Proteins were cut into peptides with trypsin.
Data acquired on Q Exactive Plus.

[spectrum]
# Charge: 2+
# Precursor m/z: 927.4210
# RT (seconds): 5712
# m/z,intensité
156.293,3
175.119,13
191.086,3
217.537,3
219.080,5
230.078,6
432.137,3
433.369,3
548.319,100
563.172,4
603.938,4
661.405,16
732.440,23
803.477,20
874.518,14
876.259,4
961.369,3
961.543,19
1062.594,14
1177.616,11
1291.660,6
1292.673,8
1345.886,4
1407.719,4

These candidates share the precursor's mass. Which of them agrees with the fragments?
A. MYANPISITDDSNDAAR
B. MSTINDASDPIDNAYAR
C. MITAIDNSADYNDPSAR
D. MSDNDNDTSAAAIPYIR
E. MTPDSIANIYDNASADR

Option: D; peptide: MSDNDNDTSAAAIPYIR.

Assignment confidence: 99%
What each peak is:
175.119 y1
548.319 y4
661.405 y5
732.440 y6
803.477 y7
874.518 y8
961.543 y9
1062.594 y10
1177.616 y11
1291.660 y12
219.080 b2
563.172 b5
876.259 b8-NH3
191.086 a2
230.078 DN internal
432.137 SDND internal
1292.673 y12 M+1